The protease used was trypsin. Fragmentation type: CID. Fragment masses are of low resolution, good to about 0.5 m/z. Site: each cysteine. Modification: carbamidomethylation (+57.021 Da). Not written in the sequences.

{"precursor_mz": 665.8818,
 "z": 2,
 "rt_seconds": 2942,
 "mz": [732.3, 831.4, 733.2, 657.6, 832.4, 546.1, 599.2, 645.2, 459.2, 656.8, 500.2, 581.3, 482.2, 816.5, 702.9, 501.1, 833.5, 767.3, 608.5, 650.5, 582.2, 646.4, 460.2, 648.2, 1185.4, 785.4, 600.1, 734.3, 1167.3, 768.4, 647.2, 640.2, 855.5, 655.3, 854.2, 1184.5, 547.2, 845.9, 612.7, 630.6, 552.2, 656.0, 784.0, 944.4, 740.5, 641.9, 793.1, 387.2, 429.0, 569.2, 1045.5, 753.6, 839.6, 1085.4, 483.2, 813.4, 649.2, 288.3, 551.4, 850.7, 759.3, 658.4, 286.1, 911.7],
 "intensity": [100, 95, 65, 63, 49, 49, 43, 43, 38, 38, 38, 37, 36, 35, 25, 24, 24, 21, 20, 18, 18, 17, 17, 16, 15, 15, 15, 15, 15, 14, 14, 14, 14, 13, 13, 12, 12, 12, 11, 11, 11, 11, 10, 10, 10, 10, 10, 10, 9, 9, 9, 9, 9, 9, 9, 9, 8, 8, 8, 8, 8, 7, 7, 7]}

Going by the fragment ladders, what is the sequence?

Since the precursor at m/z 665.8818 has charge 2+, its neutral mass is 1329.749 Da.

y-ion series, C-terminus onward, starting at 19.018 (water plus a proton):
y(n) 459.2: +440.2 = residues not identified by this step
y(n) 546.1: +86.9 = S
y(n) 645.2: +99.1 = V
y(n) 732.3: +87.1 = S
y(n) 831.4: +99.1 = V
y(n) 944.4: +113.0 = L/I
y(n) 1045.5: +101.1 = T
Gap between the last y ion and the whole peptide (MH+): 285.3 = a gap that could be E + R, or V + W

b ladder, read from the N-terminal end, beginning with a proton (1.007):
b(n) 286.1: +285.1 = a gap that could be E + R, or V + W
b(n) 387.2: +101.1 = T
b(n) 500.2: +113.0 = L/I
b(n) 599.2: +99.0 = V
b(n) 785.4: +186.2 = a gap that could be W, or A + D, or E + G, or S + V
b(n) 1085.4: +300.0 = a gap that could be H + Y, or N + W
b(n) 1184.5: +99.1 = V
From the last b ion to the whole peptide (MH+ - H2O): 128.2 = K/Q

Given the precursor mass, the b ion at 1085.4 and the y ion at 459.2 break bonds that are 212.8 apart: a gap that could be G + R, or N + V

Combined: (285.1 Da)TLVSVS(212.8 Da)V(K/Q). These steps give only the mass of each gap. Mass does not tell L from I, so L stands for either.

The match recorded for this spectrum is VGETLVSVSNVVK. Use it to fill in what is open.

VGE weighs 285.132, for the gap of 285.1.
NV weighs 213.111, for the gap of 212.8.
Calculated mass 1329.750 Da; observed 1329.749 Da.

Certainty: very high, 99%
Marked peaks:
ion	m/z
y7	732.3
y8	831.4
precursor-NH3++	657.6
y8 iso1	832.4
y5	546.1
b6	599.2
y6	645.2
y4	459.2
precursor-H2O++	656.8
b5	500.2
b6-H2O	581.3
b5-H2O	482.2
b8-H2O	767.3
b6-H2O iso1	582.2
y6 iso1	646.4
b8	785.4
b6 iso1	600.1
b12	1184.5
y5 iso1	547.2
y9	944.4
b4	387.2
y10	1045.5
b11	1085.4
b5-H2O iso1	483.2
y8-H2O	813.4
b3	286.1